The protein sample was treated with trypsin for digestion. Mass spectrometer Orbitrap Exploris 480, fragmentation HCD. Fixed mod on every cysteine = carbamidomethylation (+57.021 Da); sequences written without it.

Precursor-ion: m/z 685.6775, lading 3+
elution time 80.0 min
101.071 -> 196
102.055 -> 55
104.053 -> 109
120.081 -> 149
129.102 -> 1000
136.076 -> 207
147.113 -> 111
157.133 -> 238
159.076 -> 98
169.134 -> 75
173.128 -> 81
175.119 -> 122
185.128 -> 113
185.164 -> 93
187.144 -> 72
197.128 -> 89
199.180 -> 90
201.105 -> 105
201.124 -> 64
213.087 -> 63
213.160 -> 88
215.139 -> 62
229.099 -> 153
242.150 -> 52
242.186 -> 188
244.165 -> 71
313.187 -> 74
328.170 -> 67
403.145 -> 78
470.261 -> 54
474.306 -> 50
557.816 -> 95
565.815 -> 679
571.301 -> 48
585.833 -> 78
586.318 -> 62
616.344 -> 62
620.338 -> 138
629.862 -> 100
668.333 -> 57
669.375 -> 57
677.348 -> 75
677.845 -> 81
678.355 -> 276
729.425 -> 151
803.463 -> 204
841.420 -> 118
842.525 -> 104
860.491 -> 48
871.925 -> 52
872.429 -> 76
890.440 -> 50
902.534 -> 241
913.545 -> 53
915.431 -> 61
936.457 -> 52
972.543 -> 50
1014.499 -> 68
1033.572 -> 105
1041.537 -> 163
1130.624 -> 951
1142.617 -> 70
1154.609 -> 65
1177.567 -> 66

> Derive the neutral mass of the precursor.
Computed: 2054.011 Da. Method: (m/z − 1.00728) × 3.

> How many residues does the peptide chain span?
A total of 17 residues.

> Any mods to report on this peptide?
No, there is none to report.

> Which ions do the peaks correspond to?
175.119 (y1+); 678.355 (y5+); 841.420 (y6+); 1041.537 (y8+); 1154.609 (y9+); 871.925 (y14++); 185.128 (b2+); 313.187 (b3+); 1014.499 (b9+); 157.133 (a2+); 101.071 (imm(Q)); 102.055 (imm(E)); 136.076 (imm(Y)); 872.429 (y14++ isotope)

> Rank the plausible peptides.
ALQLCDEAISLYPDYKR [0.99]
Looks chimeric with: LKPMVTLDSVLR [z=2] - 242.186 (b2+); 474.306 (y4+); 803.463 (y7+); 902.534 (y8+); 1033.572 (y9+); 1130.624 (y10+)